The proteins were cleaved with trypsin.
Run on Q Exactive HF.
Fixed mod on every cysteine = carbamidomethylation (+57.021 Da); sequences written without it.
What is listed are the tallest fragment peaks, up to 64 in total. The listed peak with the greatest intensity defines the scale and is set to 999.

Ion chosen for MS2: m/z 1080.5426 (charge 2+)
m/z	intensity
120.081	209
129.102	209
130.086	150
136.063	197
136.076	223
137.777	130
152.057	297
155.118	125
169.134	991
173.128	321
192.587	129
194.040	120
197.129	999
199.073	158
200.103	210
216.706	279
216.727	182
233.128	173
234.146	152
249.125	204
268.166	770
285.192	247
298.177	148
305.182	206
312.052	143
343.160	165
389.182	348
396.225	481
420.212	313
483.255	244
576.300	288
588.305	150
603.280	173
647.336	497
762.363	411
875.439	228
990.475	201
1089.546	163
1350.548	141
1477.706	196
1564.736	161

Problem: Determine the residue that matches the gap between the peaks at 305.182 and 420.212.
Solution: Gap: 115.030 | Match: aspartate (D) | Residue mass: 115.027

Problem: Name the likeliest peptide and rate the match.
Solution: SIPVAQSPYQVDIDAGVDASK, probability 99%

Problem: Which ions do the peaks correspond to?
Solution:
- y1-H2O+, 129.102
- y1-NH3+, 130.086
- imm(Y), 136.076
- a2+, 173.128
- y2+, 234.146
- PVA internal, 268.166
- b3+, 298.177
- y3+, 305.182
- QVD internal, 343.160
- PYQ internal, 389.182
- PVAQ internal, 396.225
- y4+, 420.212
- PVAQS internal, 483.255
- y6+, 576.300
- PYQVD internal, 603.280
- y7+, 647.336
- y8+, 762.363
- y9+, 875.439
- y10+, 990.475
- y11+, 1089.546
- y14+, 1477.706
- y15+, 1564.736

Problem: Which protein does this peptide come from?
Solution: Calponin-homology (CH) domain-containing protein (PROFUN_04164, A0A2P6NVT1, Planoprotostelium fungivorum), residues 327 to 347.

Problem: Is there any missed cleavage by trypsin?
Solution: None.